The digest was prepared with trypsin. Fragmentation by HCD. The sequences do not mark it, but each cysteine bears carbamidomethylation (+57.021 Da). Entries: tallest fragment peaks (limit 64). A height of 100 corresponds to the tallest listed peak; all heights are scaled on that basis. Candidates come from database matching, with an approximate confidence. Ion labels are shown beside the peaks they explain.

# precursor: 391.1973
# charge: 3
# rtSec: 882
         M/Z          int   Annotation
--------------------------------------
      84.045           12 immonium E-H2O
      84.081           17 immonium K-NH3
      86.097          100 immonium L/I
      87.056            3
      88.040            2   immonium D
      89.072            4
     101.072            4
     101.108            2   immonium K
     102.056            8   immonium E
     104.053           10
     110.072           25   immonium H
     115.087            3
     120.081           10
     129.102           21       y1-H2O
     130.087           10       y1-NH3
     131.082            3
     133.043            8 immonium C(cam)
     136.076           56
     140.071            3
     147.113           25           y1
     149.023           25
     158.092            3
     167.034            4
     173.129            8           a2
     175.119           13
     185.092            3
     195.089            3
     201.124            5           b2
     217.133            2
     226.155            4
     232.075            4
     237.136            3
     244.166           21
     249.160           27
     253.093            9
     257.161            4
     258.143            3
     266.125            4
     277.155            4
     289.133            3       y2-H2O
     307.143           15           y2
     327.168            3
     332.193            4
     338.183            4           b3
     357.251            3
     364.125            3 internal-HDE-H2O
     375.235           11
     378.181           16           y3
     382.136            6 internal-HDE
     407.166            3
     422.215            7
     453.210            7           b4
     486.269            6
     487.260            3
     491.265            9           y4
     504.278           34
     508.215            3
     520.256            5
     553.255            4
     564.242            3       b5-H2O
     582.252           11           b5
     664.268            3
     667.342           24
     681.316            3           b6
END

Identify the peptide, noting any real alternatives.
  TVHDEVLACK [0.99]

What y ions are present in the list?
y1, y2, y3 and y4.